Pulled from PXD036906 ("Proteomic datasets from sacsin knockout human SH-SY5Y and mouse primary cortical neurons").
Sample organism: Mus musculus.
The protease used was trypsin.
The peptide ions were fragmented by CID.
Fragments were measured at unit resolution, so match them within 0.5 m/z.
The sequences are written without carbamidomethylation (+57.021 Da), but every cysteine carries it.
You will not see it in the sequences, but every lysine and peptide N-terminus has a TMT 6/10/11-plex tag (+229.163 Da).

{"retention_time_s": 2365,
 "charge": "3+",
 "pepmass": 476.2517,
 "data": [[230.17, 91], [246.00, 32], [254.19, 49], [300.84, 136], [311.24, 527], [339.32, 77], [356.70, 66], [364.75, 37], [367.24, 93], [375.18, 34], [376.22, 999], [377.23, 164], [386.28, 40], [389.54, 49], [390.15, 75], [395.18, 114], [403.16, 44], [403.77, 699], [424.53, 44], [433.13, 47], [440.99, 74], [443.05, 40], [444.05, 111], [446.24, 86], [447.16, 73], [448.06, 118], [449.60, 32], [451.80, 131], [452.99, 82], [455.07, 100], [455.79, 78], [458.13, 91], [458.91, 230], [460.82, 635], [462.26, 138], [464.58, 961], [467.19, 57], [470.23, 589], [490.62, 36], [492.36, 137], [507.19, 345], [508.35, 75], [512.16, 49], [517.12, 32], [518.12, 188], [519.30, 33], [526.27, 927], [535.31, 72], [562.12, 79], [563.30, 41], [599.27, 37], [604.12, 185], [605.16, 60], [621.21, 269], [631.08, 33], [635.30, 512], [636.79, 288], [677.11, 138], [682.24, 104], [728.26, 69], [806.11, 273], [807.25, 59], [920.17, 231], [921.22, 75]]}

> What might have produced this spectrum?
  FANDENMK (0.99)

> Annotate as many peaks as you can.
376.22 = y1, 507.19 = y2, 621.21 = y3, 311.24 = y3++, 433.13 = y5++, 448.06 = b2, 562.12 = b3, 677.11 = b4, 806.11 = b5, 403.77 = b5++, 920.17 = b6, 460.82 = b6++, 526.27 = b7++, 604.12 = y3-NH3, 451.80 = b6-H2O++, 470.23 = prec-H2O+++, 377.23 = y1 isotope, 508.35 = y2 isotope, 605.16 = y3-NH3 isotope, 807.25 = b5 isotope, 921.22 = b6 isotope

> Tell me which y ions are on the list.
y1, y2, y3 and y5.

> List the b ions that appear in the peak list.
b2, b3, b4, b5, b6 and b7.

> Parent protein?
Lysophosphatidylserine lipase ABHD12 (Abhd12, Q99LR1), residues 312 to 319.

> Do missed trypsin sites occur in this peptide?
It has none.